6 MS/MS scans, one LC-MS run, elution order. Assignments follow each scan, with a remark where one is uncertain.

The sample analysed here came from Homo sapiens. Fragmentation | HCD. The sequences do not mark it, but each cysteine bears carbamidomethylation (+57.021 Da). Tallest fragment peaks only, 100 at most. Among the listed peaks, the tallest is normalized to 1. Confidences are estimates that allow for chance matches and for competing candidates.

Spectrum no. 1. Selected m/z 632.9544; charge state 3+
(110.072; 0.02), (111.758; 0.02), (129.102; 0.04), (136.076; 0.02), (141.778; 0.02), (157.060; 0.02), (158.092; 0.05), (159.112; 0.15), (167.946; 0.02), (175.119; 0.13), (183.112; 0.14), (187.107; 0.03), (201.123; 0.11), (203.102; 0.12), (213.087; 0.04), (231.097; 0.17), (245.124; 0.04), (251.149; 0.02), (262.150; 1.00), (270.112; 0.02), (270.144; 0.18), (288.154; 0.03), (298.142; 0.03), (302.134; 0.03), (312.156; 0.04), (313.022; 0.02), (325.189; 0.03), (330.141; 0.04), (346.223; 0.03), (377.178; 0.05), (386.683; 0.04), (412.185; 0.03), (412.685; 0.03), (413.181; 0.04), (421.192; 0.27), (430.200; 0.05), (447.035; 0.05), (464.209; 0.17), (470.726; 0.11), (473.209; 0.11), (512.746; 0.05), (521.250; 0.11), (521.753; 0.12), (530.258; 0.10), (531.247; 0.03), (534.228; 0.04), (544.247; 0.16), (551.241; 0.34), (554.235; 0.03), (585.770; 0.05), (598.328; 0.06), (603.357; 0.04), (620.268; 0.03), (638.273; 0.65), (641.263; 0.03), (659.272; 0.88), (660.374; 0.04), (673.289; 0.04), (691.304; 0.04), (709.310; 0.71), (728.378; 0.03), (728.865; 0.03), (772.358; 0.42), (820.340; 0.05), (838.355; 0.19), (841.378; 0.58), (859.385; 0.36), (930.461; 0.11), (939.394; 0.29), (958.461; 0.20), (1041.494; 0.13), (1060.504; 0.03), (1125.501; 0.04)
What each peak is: 175.119 = y1, 262.150 = y2, 377.178 = y3, 464.209 = y4, 551.241 = y5, 638.273 = y6, 709.310 = y7, 838.355 = y8, 939.394 = y9, 1125.501 = y11, 473.209 = b4, 544.247 = b5, 659.272 = b6, 330.141 = b6 2+, 772.358 = b7, 386.683 = b7 2+, 859.385 = b8, 430.200 = b8 2+, 958.461 = b9, 530.258 = b10 2+, 158.092 = y1-NH3, 245.124 = y2-NH3, 620.268 = y6-H2O, 691.304 = y7-H2O, 820.340 = y8-H2O, 641.263 = b6-H2O, 841.378 = b8-H2O, 421.192 = b8-H2O 2+, 470.726 = b9-H2O 2+, 1041.494 = b10-H2O, 521.250 = b10-H2O 2+, 585.770 = b11-H2O 2+, 930.461 = a9, 159.112 = SV-CO internal, 183.112 = LS-H2O internal, 187.107 = SV internal, 201.123 = LS internal, 203.102 = TE-CO internal, 213.087 = TE-H2O internal, 231.097 = TE internal, 270.144 = SVT-H2O internal, 288.154 = SVT internal, 302.134 = TEA internal, 521.753 = b10-H2O 2+ isotope
Likeliest peptide: RDSNADLSVTEASSSDSR
Match confidence: near certain, 99%
Molecular formula: C72H121N25O35; Mass error: -2.3 ppm

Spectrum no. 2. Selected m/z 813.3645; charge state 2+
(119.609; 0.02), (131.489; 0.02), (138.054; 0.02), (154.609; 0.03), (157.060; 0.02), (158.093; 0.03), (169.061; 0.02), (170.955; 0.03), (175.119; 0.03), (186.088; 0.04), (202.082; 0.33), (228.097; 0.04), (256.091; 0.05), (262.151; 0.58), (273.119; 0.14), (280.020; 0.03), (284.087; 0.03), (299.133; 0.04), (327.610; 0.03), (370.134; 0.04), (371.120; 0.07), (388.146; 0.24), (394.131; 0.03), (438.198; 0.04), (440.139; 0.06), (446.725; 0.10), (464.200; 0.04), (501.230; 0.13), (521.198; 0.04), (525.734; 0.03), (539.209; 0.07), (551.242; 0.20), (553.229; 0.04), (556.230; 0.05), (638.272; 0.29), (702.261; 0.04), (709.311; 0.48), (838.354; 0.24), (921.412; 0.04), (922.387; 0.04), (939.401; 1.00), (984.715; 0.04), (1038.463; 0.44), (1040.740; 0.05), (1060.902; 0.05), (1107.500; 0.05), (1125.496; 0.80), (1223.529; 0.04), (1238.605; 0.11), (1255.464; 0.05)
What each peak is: 175.119 = y1, 262.151 = y2, 551.242 = y5, 638.272 = y6, 709.311 = y7, 838.354 = y8, 939.401 = y9, 1038.463 = y10, 1125.496 = y11, 202.082 = b2, 273.119 = b3, 388.146 = b4, 501.230 = b5, 158.093 = y1-NH3, 1107.500 = y11-H2O, 256.091 = b3-NH3, 370.134 = b4-H2O, 371.120 = b4-NH3, 186.088 = NA internal
Likeliest peptide: SNADLSVTEASSSDSR
Match confidence: near certain, 99%
Molecular formula: C62H104N20O31; Mass error: -2.0 ppm

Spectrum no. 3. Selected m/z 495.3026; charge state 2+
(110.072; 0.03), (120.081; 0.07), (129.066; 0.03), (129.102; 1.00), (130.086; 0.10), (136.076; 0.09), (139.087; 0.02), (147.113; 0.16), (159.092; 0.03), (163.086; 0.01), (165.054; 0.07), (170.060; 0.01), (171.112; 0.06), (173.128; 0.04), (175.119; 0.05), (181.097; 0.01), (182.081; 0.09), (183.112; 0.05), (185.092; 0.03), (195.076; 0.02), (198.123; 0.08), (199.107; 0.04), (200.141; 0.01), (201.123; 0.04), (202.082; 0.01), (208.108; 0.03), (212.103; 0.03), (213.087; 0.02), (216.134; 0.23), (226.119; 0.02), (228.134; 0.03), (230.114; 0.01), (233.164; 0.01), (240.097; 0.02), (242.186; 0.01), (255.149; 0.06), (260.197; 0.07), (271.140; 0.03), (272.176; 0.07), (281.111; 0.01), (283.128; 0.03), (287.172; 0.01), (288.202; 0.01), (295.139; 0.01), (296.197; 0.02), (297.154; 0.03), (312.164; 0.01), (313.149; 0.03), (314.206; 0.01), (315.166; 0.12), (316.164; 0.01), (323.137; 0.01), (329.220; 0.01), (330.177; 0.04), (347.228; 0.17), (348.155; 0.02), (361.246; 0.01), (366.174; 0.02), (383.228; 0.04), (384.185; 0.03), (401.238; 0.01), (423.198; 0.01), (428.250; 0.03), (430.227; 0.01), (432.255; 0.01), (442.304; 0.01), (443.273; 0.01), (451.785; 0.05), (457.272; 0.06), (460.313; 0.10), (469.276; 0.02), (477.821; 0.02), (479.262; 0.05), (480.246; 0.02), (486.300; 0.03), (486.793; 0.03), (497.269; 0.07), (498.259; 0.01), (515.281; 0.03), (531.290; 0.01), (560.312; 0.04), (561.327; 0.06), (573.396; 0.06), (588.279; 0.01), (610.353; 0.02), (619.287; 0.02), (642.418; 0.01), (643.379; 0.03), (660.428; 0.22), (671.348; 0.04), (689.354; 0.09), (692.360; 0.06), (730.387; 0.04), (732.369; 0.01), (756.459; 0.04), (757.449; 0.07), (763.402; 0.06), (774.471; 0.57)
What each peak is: 147.113 = y1, 260.197 = y2, 347.228 = y3, 460.313 = y4, 573.396 = y5, 660.428 = y6, 774.471 = y7, 451.785 = y8 2+, 216.134 = b2, 330.177 = b3, 643.379 = b6, 129.102 = y1-H2O, 130.086 = y1-NH3, 242.186 = y2-H2O, 329.220 = y3-H2O, 442.304 = y4-H2O, 642.418 = y6-H2O, 756.459 = y7-H2O, 757.449 = y7-NH3, 443.273 = y8-NH3 2+, 198.123 = b2-H2O, 199.107 = b2-NH3, 312.164 = b3-H2O, 313.149 = b3-NH3, 486.300 = precursor-H2O 2+, 486.793 = precursor-NH3 2+, 296.197 = SLI-H2O internal, 297.154 = NSL-H2O internal, 314.206 = SLI internal, 315.166 = NSL internal, 401.238 = SLIS internal, 428.250 = NSLI internal
Likeliest peptide: SKNSLISIK
Match confidence: likely, 70%
Competing matches: KSNSLISIK [long shot, 5%]; something else [long shot, 25%]

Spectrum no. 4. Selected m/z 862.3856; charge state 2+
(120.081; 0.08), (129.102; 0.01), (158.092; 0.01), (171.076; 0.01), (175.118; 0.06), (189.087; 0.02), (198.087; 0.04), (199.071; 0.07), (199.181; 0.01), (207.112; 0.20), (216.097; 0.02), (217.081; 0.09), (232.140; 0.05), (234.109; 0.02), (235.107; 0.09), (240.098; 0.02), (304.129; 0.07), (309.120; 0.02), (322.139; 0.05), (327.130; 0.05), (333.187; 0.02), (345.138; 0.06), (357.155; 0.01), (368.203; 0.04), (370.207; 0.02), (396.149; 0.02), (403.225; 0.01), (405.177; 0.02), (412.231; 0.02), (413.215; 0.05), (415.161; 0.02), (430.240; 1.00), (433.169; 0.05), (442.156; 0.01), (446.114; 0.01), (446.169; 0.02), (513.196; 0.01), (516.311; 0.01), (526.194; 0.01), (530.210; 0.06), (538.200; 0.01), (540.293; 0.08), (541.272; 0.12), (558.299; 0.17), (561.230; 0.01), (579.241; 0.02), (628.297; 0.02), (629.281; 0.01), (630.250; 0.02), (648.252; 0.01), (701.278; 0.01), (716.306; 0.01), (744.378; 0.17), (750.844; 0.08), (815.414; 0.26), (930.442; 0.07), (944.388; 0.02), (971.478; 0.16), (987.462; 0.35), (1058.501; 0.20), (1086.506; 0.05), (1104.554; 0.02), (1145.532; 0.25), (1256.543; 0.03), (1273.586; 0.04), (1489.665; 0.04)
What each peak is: 175.118 = y1, 232.140 = y2, 333.187 = y3, 430.240 = y4, 558.299 = y5, 744.378 = y6, 815.414 = y7, 930.442 = y8, 987.462 = y9, 1058.501 = y10, 1145.532 = y11, 1273.586 = y12, 1489.665 = y14, 235.107 = b2, 322.139 = b3, 579.241 = b5, 158.092 = y1-NH3, 412.231 = y4-H2O, 413.215 = y4-NH3, 540.293 = y5-H2O, 541.272 = y5-NH3, 628.297 = y12-H2O 2+, 304.129 = b3-H2O, 433.169 = b4-H2O, 561.230 = b5-H2O, 207.112 = a2, 189.087 = SE-CO internal, 198.087 = QS-H2O internal, 199.071 = SE-H2O internal, 216.097 = QS internal, 217.081 = SE internal, 327.130 = SEQ-H2O internal, 345.138 = SEQ internal, 120.081 = immonium F
Likeliest peptide: SFSEQSAGDAWQPTGR
Match confidence: near certain, 99%
Molecular formula: C73H106N22O27; Mass error: -1.8 ppm

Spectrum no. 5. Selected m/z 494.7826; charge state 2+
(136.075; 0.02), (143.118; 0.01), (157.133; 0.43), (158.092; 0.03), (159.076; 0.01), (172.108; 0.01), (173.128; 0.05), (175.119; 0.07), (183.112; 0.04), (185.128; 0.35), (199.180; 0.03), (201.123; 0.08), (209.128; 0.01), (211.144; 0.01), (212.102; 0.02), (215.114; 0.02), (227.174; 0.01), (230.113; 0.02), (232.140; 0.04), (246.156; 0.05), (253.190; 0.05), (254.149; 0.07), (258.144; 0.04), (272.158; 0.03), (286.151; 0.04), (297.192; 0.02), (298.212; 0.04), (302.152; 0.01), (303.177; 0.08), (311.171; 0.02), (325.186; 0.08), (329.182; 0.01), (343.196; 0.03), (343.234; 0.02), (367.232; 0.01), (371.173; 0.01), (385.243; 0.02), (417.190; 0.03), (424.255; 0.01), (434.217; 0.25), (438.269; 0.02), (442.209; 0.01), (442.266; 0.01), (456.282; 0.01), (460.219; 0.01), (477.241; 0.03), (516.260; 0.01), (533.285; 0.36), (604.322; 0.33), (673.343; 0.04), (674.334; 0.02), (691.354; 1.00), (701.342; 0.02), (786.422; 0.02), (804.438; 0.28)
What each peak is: 175.119 = y1, 232.140 = y2, 303.177 = y3, 434.217 = y4, 533.285 = y5, 604.322 = y6, 691.354 = y7, 804.438 = y8, 185.128 = b2, 298.212 = b3, 385.243 = b4, 456.282 = b5, 158.092 = y1-NH3, 215.114 = y2-NH3, 286.151 = y3-NH3, 417.190 = y4-NH3, 516.260 = y5-NH3, 673.343 = y7-H2O, 674.334 = y7-NH3, 786.422 = y8-H2O, 367.232 = b4-H2O, 438.269 = b5-H2O, 157.133 = a2, 159.076 = SA internal, 173.128 = IS-CO internal, 183.112 = IS-H2O internal, 199.180 = LI-CO internal, 201.123 = IS internal, 227.174 = LI internal, 254.149 = ISA-H2O internal, 258.144 = SAV internal, 272.158 = ISA internal, 302.152 = AVM internal
Likeliest peptide: ALISAVMAGR
Match confidence: near certain, 99%
Molecular formula: C42H77N13O12S; Mass error: -2.9 ppm

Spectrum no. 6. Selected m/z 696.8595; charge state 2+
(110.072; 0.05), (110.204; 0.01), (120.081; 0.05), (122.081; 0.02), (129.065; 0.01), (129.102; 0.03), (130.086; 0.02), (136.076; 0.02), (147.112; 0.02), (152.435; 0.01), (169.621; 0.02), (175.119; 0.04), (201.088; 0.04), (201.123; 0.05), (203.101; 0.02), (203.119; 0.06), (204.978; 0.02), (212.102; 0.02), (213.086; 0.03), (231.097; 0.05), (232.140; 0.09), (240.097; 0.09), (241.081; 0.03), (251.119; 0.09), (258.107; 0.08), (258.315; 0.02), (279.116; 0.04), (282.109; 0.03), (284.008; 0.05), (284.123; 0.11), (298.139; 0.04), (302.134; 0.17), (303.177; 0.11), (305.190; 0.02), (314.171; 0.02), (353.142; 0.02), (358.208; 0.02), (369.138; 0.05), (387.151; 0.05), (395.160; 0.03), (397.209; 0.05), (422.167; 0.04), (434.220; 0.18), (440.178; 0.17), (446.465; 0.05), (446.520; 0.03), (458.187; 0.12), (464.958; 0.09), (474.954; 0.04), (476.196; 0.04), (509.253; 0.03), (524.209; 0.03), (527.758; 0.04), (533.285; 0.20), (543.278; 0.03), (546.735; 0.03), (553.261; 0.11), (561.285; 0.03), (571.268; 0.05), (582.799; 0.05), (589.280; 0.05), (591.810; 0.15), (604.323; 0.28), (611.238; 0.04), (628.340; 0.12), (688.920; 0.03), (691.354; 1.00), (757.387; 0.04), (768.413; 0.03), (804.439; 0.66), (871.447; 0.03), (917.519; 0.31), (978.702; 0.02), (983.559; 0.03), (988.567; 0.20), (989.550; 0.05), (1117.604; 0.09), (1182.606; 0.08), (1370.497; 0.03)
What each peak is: 175.119 = y1, 232.140 = y2, 303.177 = y3, 434.220 = y4, 533.285 = y5, 604.323 = y6, 691.354 = y7, 804.439 = y8, 917.519 = y9, 988.567 = y10, 1117.604 = y11, 476.196 = b5, 589.280 = b6, 258.107 = b3-H2O, 387.151 = b4-H2O, 458.187 = b5-H2O, 571.268 = b6-H2O, 561.285 = a6, 129.065 = AG internal, 201.088 = EA internal, 201.123 = IS internal, 203.101 = TE-CO internal, 213.086 = TE-H2O internal, 231.097 = TE internal, 284.123 = TEA-H2O internal, 302.134 = TEA internal, 314.171 = EAL internal
Likeliest peptide: SSTEALISAVMAGR
Match confidence: near certain, 99%
Molecular formula: C57H101N17O21S; Mass error: -2.5 ppm